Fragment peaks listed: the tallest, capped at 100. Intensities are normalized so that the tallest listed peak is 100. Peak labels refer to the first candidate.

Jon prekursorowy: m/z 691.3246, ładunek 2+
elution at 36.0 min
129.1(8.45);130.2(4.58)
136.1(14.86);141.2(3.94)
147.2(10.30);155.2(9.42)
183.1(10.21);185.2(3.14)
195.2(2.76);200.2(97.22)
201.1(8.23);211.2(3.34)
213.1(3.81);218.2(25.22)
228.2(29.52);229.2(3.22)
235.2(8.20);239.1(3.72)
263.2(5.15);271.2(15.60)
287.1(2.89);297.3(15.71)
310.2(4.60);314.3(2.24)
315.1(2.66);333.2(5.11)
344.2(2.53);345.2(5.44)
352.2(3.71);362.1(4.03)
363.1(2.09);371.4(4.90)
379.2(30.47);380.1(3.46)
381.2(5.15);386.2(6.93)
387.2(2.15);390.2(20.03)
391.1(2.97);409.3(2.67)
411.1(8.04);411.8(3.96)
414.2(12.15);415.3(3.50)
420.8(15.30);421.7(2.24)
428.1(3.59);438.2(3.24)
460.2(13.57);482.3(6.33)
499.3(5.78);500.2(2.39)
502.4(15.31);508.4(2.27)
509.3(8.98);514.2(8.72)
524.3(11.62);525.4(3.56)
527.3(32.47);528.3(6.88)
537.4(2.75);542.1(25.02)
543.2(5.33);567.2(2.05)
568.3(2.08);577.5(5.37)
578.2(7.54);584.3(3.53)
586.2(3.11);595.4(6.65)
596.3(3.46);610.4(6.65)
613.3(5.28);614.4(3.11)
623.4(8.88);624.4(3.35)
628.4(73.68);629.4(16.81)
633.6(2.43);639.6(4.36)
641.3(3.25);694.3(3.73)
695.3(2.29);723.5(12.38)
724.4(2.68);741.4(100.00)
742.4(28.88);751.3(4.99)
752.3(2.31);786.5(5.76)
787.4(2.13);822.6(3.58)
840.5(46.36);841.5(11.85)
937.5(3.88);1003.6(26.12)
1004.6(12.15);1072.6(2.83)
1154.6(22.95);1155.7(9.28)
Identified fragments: {"147.2": "y1", "218.2": "y2", "333.2": "y3", "390.2": "y4", "527.3": "y5", "628.4": "y6", "741.4": "y7", "840.5": "y8", "420.8": "y8²⁺", "1003.6": "y9", "502.4": "y9²⁺", "1154.6": "y10", "228.2": "b2", "379.2": "b3", "542.1": "b4", "641.3": "b5", "129.1": "y1-H2O", "509.3": "y5-H2O", "610.4": "y6-H2O", "723.5": "y7-H2O", "822.6": "y8-H2O", "211.2": "b2-NH3", "362.1": "b3-NH3", "524.3": "b4-H2O", "623.4": "b5-H2O", "200.2": "a2", "514.2": "a4", "613.3": "a5", "136.1": "immonium Y", "380.1": "b3 13C", "391.1": "y4 13C", "528.3": "y5 13C", "543.2": "b4 13C", "629.4": "y6 13C", "742.4": "y7 13C", "841.5": "y8 13C", "1004.6": "y9 13C", "1155.7": "y10 13C"}
Best hit: NIC[+47.9847]YVITHGDAK 0.90
Molecular formula: C58H92N16O21S
Calculated monoisotopic mass: 1380.6344 Da
Bonds covered: 10 of 11
Source protein: Myosin regulatory light chain 11 (MYL11, Q96A32)
Position in protein: 155-166
Protein's organism: Homo sapiens
Neutral mass: 1380.635 Da
Residues whose order the peaks leave open: N1-I2

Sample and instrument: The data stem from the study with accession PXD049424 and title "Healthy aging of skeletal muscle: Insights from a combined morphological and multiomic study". organism=Homo sapiens. Label-free proteomic profiling of healthy human skeletal muscle biopsies from two groups, to describe molecular differences in muscle under physiological conditions. The proteomes of the two groups were compared as part of a combined morphological, transcriptomic and proteomic study. Sample details: material: skeletal muscle biopsy; clinical group: healthy (no neuromuscular disorder); extract: whole tissue protein lysate, tryptic digest. The peptides come from proteins digested with trypsin. For these measurements the instrument was Orbitrap Fusion Lumos and fragmentation was done by HCD. The fragment scans are low resolution (about ±0.5 m/z).